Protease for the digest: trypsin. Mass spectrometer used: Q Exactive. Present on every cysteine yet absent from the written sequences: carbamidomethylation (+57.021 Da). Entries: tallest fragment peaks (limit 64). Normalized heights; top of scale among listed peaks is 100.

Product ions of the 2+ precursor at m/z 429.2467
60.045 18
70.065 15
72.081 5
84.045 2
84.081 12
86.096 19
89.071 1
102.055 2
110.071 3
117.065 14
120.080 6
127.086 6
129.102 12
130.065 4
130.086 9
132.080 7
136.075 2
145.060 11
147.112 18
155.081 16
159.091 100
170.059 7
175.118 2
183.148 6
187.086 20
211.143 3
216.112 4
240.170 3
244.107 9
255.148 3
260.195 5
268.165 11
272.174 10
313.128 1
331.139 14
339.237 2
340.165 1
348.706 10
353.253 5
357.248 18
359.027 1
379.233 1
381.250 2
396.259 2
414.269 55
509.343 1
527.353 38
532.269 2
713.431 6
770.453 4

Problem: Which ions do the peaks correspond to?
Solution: 60.05 = a1, 70.07 = imm. P, 84.08 = imm. K-NH3, 86.10 = imm. L/I, 117.07 = a2, 127.09 = internal GP-CO, 129.10 = y1-H2O, 130.09 = y1-NH3, 145.06 = b2, 147.11 = y1, 155.08 = internal GP, 159.09 = imm. W, 183.15 = internal PI-CO, 211.14 = internal PI, 216.11 = internal GW-CO, 244.11 = internal GW, 260.20 = y2, 268.17 = internal IGP, 313.13 = b3-H2O, 331.14 = b3, 339.24 = y3-H2O, 348.71 = y6-NH3++, 357.25 = y3, 381.25 = internal IGPI, 396.26 = y4-H2O, 414.27 = y4, 527.35 = y5, 713.43 = y6, 770.45 = y7

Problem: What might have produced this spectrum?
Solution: SGWIGPIK, 99%

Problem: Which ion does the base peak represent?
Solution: m/z: 159.091 | Ion: imm. W | Description: the immonium ion of tryptophan

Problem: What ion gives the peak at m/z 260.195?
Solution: m/z 260.195 corresponds to y2, i.e. the last 2 residues (IK), charge 1+.

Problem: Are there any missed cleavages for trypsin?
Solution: Missed cleavages: none.